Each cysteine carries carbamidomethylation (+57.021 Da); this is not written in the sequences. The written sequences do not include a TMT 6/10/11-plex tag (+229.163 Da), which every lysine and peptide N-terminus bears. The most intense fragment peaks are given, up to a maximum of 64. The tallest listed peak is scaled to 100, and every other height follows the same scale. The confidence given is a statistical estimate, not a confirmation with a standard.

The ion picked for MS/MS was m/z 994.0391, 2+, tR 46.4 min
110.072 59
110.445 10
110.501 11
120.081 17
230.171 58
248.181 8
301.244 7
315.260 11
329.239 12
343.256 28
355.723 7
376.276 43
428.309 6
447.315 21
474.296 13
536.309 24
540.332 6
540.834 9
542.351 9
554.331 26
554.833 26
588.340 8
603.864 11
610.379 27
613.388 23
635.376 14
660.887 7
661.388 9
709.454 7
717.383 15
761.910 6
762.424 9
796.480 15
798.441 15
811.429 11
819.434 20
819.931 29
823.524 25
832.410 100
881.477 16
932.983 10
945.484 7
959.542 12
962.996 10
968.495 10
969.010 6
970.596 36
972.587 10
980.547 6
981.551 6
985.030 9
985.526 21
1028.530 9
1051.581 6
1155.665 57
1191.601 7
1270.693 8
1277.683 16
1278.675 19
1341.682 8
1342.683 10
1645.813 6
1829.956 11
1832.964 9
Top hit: LMNEDPVYSVYAK
Posterior probability: 0.99
Other candidates: none in contention
PTMs: only the fixed ones
Calculated mass: 1986.0538 Da
Error: +5.0 ppm
Explained intensity: 43%
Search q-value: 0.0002
Organism: Rattus norvegicus
Observed mass: 1986.064 Da
Order taken from the database: P6-V7
Fragment ions: 230.171 tag ion; 315.260 a1; 343.256 b1; 376.276 y1; 447.315 y2; 474.296 b2; 588.340 b3; 610.379 y3; 709.454 y4; 717.383 b4; 796.480 y5; 832.410 b5; 959.542 y6; 985.030 prec-18(2+); 985.526 prec-17(2+); 1028.530 b7; 1155.665 y8; 1191.601 b8; 1270.693 y9
Likely co-fragmented peptide: VVNAPIFHVNSDDPEAVM(ox)YVCK (3+, m/z 993.51): 428.309 b2; 536.309 y2; 542.351 b3; 613.388 b4; 635.376 y3; 798.441 y4; 823.524 b6; 970.596 b7; 1341.682 y9

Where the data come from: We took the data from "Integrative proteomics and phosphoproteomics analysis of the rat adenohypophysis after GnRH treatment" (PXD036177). The sample was sourced from Rattus norvegicus. For digestion, trypsin was used. The instrument in this experiment was Q Exactive HF; ions were fragmented by HCD.